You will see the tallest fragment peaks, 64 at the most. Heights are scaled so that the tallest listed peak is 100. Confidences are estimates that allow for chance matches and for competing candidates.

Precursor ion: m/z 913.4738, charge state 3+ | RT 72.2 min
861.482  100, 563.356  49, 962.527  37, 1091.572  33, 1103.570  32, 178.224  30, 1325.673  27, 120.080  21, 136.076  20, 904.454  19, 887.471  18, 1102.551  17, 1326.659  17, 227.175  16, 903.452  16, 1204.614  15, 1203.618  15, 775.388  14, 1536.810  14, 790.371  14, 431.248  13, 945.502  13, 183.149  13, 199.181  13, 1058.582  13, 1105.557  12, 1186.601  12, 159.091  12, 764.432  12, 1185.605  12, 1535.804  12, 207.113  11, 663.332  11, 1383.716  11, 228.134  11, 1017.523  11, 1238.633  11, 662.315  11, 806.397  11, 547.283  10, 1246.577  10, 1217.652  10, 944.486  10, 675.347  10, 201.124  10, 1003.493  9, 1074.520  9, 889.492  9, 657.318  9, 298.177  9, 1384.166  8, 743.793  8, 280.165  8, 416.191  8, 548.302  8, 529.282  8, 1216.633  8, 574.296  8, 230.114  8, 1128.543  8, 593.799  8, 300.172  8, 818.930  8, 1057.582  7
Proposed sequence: LLYGESPWGVTPISFETPSNPPLAR(+10.01)
Certainty: near certain
Formula: C121[13C]6H190N26[15N]4O37; Calculated monoisotopic mass: 2737.3991 Da; Error: +0.2 ppm; Share of listed intensity explained: 55%; Source protein: Acetyl-CoA carboxylase 2 (ACACB, O00763); Organism: Homo sapiens; Neutral mass: 2737.400 Da
Peak labels:
861.482  100 <y8>, 563.356  49 <y5>, 962.527  37 <y9>, 1091.572  33 <y10>, 1103.570  32 <none>, 178.224  30 <none>, 1325.673  27 <y12>, 120.080  21 <immonium F>, 136.076  20 <immonium Y>, 904.454  19 <none>, 887.471  18 <none>, 1102.551  17 <b10>, 1326.659  17 <none>, 227.175  16 <b2>, 903.452  16 <none>, 1204.614  15 <b11 13C>, 1203.618  15 <b11>, 775.388  14 <none>, 1536.810  14 <y14 13C>, 790.371  14 <none>, 431.248  13 <y8 2+>, 945.502  13 <y9-NH3>, 183.149  13 <none>, 199.181  13 <a2>, 1058.582  13 <none>, 1105.557  12 <none>, 1186.601  12 <b11-H2O 13C>, 159.091  12 <immonium W>, 764.432  12 <y7>, 1185.605  12 <b11-H2O>, 1535.804  12 <y14>, 207.113  11 <none>, 663.332  11 <b6>, 1383.716  11 <none>, 228.134  11 <none>, 1017.523  11 <none>, 1238.633  11 <y11>, 662.315  11 <none>, 806.397  11 <none>, 547.283  10 <none>, 1246.577  10 <none>, 1217.652  10 <none>, 944.486  10 <none>, 675.347  10 <none>, 201.124  10 <int. VT>, 1003.493  9 <b9>, 1074.520  9 <none>, 889.492  9 <none>, 657.318  9 <none>, 298.177  9 <int. VTP>, 1384.166  8 <none>, 743.793  8 <none>, 280.165  8 <int. VTP-H2O>, 416.191  8 <none>, 548.302  8 <none>, 529.282  8 <none>, 1216.633  8 <none>, 574.296  8 <none>, 230.114  8 <none>, 1128.543  8 <none>, 593.799  8 <none>, 300.172  8 <none>, 818.930  8 <y15 2+>, 1057.582  7 <none>

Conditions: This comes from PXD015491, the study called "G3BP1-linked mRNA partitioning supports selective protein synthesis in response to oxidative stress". Organism: Homo sapiens. The study asks how the stress granule nucleator G3BP1 partitions mRNAs and proteins under arsenite-induced oxidative stress in prostate cancer PC-3 cells. For proteomics, APEX proximity labelling compared heavy SILAC cells expressing APEX-G3BP1 with light SILAC cells expressing empty APEX vector, with or without arsenite. Biotinylated proteins were pulled down with streptavidin and the light and heavy samples were mixed per run. Recorded for this sample: strain: PC-3; material: cells; extract: streptavidin pull-down of APEX-biotinylated proteins; silac mix: light empty-vector APEX control and heavy APEX-G3BP1. Digestion protease: trypsin. MS instrument: Orbitrap Fusion Lumos | fragmentation: HCD.